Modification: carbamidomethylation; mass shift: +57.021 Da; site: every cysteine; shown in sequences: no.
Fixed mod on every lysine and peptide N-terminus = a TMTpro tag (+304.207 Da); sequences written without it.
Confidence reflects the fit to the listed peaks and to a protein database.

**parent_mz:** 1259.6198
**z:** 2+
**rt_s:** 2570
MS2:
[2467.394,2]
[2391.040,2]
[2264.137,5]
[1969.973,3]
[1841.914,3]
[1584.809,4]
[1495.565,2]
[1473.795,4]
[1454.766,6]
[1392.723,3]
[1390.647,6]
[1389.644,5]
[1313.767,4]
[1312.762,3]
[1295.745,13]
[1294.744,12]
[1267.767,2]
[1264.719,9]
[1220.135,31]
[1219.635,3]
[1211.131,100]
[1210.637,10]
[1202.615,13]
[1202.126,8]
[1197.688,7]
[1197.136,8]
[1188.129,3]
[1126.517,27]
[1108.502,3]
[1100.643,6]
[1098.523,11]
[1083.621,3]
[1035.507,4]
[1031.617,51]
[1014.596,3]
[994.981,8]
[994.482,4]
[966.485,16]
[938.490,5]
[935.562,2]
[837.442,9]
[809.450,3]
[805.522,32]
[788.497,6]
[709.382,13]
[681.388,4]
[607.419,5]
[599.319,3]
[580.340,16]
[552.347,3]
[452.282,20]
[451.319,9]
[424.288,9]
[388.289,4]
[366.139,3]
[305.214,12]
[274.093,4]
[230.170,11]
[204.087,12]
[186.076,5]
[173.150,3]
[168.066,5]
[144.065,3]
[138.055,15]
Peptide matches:
1. FQEQECPPS[Phospho]PEPTRK, 99%
Molecular formula: C94[13C]14H171N24[15N]4O36PS; Calculated mass: 2517.2220 Da; Precursor mass error: +1.2 ppm; Matched intensity: 52%; Neutral mass: 2517.225 Da
Labelled peaks: 305.214 -> cleaved tag, 424.288 -> a1, 451.319 -> y1, 452.282 -> b1, 552.347 -> a2, 580.340 -> b2, 607.419 -> y2, 681.388 -> a3, 709.382 -> b3, 788.497 -> y4-NH3, 805.522 -> y4, 809.450 -> a4, 837.442 -> b4, 938.490 -> a5, 966.485 -> b5, 1014.596 -> y6-NH3, 1031.617 -> y6, 1098.523 -> a6, 1100.643 -> y7-H3PO4, 1108.502 -> b6-H2O, 1126.517 -> b6, 1197.688 -> y8-H3PO4, 1210.637 -> precursor-H3PO4++, 1294.744 -> y9-H3PO4, 1295.745 -> y9-H3PO4 iso1, 1389.644 -> b9-H3PO4, 1390.647 -> b9-H3PO4 iso1, 1392.723 -> y9, 1454.766 -> y10-H3PO4

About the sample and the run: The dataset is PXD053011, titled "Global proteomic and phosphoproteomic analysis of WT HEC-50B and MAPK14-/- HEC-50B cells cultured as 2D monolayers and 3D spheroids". Sample species: Homo sapiens. Experimental condition: strain: HEC-50B; material: cells; time: 12 days culture; extract: phosphopeptides (Fe-NTA enrichment); mixed conditions: wild type and MAPK14 knockout, 2D monolayer and 3D spheroid; fraction: 2. enzyme=trypsin. Fragmentation was carried out by HCD, with Orbitrap Exploris 480 as the instrument.